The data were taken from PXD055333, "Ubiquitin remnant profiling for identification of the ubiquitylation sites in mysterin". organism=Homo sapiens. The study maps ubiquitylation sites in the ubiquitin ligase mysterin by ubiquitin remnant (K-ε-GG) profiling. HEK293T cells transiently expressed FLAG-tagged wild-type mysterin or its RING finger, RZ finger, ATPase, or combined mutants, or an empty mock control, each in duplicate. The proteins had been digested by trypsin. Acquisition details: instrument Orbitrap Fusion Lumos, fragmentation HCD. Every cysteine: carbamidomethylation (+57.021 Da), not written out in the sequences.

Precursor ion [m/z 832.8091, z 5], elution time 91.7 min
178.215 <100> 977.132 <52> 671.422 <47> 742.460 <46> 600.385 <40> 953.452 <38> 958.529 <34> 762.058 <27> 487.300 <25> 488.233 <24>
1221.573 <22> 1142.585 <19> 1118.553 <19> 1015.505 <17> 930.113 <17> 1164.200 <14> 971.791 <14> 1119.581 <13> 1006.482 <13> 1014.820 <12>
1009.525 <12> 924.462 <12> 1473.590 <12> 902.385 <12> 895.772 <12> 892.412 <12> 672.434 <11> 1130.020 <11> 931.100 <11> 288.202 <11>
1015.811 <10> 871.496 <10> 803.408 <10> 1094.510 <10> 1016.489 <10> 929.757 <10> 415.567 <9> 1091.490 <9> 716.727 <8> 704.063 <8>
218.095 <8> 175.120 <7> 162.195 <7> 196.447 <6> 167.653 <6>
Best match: NMK(gg)LADDVDLEQVANETHGHVGADLAALCSEAALQAIR 0.90
Precursor error: +0.7 ppm
Cleavages seen: 14 of 37
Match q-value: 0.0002
Species: Homo sapiens
Observed mass: 4159.009 Da
Residues the ladder does not order: N1-K3, L4-D9, L10-L25, Q35-A36
Matched peaks: 175.12 = y1+, 288.20 = y2+, 487.30 = y4+, 600.39 = y5+, 671.42 = y6+, 742.46 = y7+, 871.50 = y8+, 958.53 = y9+, 1118.55 = y10+, 1015.51 = y29+++, 488.23 = b3+, 929.76 = b25+++, 953.45 = b26+++, 977.13 = b27+++, 1014.82 = b28+++, 218.10 = a2+